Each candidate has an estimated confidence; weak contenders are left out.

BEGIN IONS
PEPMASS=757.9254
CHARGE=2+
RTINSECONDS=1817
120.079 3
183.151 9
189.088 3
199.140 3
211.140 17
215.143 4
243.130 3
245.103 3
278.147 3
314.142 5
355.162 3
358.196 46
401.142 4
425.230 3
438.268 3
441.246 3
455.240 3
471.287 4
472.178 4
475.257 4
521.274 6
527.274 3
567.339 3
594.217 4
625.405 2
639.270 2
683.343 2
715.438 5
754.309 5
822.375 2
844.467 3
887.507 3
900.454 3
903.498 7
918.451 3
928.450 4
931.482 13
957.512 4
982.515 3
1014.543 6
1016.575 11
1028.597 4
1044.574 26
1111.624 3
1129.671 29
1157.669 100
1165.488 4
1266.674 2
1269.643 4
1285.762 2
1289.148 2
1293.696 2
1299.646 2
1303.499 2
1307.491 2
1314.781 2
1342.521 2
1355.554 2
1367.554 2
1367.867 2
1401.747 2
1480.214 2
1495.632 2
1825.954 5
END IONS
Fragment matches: y3 358.196, y4 471.287, y13 1401.747, b8 844.467, b9 931.482, b10 1044.574, b11 1157.669, y2-H2O 243.130, a9 903.498, a10 1016.575, a11 1129.671
Candidate peptides:
- ISVDSRSVSLLPLE, probability 0.90
Modified residues: none
Formula: C66H115N17O23
Monoisotopic mass: 1513.8352 Da
Intensity explained: 57%
Bond coverage: 5 of 13
From protein: Interleukin-21 receptor (IL21R, Q9HBE5)
Organism: Homo sapiens
Measured neutral mass: 1513.836 Da
Residues whose order the peaks leave open: S2-V8, P12-E14

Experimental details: The analysed material came from Homo sapiens. Sample details: run type: fraction series; strain: IHW09093; material: HLA-homozygous B lymphoblastoid cells; medium: RPMI with 15% fetal bovine serum and sodium pyruvate; extract: HLA-DQ-bound peptides (SPVL3 antibody affinity eluate); fraction: RP-HPLC fraction 23. These peptides were analyzed without prior protease digestion. Instrument used: TripleTOF 5600.